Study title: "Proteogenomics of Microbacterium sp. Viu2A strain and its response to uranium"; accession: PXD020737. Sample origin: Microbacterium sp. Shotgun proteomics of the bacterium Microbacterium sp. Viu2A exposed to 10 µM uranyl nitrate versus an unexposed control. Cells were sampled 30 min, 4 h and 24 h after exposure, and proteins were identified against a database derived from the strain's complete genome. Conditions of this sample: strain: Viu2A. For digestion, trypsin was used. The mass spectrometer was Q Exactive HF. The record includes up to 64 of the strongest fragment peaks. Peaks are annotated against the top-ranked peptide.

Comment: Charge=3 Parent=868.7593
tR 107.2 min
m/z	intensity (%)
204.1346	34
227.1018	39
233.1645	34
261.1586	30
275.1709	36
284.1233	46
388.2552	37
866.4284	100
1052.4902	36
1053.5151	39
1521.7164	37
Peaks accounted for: 204.1346 [y2 +GK], 275.1709 [y3 +A], 388.2552 [y4 +I], 866.4284 [y8], 1052.4902 [y9 +W], 1521.7164 [y14], 261.1586 [b2 +FL], 233.1645 [a2], 227.1018 [internal PE], 284.1233 [internal PDA]
Best candidate: FLPDAPASVANPEAATWYGEEIAGK
ID confidence: 0.90
Mods: none
Chemical formula: C119H174N28O38
Share of listed intensity explained: 92%
Cleavages seen: 7 of 24
From protein: Valine--tRNA ligase (valS, A0AAD3X5E4)
Position in protein: 344-368